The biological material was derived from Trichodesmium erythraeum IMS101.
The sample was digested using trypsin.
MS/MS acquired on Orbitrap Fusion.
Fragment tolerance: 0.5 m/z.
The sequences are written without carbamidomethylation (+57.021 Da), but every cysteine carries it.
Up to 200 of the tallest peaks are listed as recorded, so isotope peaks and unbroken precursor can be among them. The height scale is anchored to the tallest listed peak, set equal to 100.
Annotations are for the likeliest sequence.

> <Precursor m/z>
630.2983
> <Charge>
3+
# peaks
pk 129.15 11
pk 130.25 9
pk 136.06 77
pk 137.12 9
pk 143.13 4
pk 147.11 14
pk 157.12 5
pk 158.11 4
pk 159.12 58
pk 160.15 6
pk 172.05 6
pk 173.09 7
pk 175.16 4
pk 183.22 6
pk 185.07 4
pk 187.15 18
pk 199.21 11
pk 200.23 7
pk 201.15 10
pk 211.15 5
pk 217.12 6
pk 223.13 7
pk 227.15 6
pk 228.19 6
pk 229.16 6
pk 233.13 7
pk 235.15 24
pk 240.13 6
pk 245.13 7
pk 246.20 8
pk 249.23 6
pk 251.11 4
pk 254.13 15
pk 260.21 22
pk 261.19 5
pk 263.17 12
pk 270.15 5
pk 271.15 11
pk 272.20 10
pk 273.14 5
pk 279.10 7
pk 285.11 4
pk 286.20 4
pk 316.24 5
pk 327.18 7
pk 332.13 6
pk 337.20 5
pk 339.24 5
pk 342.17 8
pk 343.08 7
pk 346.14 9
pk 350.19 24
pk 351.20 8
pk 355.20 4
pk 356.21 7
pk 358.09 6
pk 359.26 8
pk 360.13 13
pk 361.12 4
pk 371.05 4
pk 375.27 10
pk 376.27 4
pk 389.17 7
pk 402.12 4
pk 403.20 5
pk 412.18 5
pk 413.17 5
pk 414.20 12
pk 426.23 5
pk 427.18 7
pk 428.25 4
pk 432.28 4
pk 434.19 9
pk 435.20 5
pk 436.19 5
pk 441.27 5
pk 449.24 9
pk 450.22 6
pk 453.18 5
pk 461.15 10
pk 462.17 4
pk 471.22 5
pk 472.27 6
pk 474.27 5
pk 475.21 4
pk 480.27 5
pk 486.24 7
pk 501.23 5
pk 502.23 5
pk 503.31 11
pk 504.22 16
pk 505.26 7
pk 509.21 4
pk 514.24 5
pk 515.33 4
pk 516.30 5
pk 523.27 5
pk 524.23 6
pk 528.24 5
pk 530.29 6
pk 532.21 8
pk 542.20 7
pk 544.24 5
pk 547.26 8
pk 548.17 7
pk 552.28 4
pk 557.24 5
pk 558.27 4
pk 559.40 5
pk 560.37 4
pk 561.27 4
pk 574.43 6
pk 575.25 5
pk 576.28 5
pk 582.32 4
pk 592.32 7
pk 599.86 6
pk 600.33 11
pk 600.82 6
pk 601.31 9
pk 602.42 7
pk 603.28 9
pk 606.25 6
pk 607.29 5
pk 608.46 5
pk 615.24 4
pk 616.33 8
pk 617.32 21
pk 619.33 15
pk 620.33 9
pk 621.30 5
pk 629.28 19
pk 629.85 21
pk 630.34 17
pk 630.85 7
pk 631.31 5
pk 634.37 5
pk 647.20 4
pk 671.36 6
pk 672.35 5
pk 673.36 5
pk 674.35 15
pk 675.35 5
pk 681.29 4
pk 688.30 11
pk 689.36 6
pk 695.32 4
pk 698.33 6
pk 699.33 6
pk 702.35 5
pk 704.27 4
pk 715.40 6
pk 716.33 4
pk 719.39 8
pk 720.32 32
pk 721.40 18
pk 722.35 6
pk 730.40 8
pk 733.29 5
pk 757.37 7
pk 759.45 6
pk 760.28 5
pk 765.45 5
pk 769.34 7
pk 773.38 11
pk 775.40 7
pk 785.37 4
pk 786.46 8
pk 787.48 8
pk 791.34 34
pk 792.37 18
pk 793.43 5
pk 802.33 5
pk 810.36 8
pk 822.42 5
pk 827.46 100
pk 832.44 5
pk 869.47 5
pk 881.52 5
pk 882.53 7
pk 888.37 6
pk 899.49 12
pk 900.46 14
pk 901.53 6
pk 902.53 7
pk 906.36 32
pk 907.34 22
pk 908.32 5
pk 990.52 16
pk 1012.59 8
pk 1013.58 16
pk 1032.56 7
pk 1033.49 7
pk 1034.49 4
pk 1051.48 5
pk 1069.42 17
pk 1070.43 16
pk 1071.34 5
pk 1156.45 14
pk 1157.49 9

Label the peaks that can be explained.
y1 +K 147.11, y2 +L 260.21, y3 +D 375.27, y4 +E 504.22, y5 +D 619.33, y6 +T 720.32, y7 +A 791.34, y8 +D 906.36, y9 +Y 1069.42, y10 +S 1156.45, b2 +SV 187.15, b3 +Y 350.19, b4 +V 449.24, y7-H2O 773.38, b6-NH3 603.28, a2 159.12, immonium Y 136.06, b3 iso1 351.20, y4 iso1 505.26, y6 iso1 721.40, y7 iso1 792.37, y8 iso1 907.34, y10 iso1 1157.49

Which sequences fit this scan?
SVYVGNLSYDATDEDLK
How sure: near certain, 99%

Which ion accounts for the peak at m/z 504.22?
Ion y4 is the peak at m/z 504.22: the last 4 residues (EDLK), charge 1+.

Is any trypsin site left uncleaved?
Missed sites: 0.

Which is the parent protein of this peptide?
RNA-binding region RNP-1 (Tery_1863, Q114F5), residues 2 to 18.

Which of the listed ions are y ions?
y1, y2, y3, y4, y5, y6, y7, y8, y9 and y10.